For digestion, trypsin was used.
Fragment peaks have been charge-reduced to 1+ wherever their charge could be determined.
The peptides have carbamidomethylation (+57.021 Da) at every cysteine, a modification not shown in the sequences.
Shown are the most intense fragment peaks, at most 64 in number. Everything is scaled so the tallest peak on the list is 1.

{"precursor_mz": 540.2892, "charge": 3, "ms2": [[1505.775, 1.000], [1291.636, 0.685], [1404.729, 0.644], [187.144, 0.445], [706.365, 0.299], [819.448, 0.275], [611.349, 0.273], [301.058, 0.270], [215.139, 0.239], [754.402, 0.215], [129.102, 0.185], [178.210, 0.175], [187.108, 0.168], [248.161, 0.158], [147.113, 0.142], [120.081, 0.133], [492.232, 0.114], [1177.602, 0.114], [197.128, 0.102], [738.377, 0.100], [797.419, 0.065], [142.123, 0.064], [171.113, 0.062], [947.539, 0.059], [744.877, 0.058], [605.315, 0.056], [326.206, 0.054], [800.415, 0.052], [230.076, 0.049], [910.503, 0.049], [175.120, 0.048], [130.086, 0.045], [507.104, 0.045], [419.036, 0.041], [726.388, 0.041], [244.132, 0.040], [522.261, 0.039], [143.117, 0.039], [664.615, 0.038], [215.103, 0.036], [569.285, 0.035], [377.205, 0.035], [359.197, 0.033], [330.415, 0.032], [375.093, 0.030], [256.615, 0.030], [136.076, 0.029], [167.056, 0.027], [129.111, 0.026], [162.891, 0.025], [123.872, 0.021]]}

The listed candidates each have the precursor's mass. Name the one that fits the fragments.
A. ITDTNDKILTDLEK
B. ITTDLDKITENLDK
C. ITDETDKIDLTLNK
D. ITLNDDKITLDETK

D fits best.

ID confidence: 99%
Matched peaks:
mz,ion
147.113,y1+
248.161,y2+
377.205,y3+
492.232,y4+
605.315,y5+
706.365,y6+
819.448,y7+
947.539,y8+
1177.602,y10+
1291.636,y11+
1404.729,y12+
1505.775,y13+
215.139,b2+
800.415,b7+
129.102,y1-H2O+
130.086,y1-NH3+
359.197,y3-H2O+
744.877,y13-NH3++
197.128,b2-H2O+
187.144,a2+
230.076,internal ND
244.132,internal DK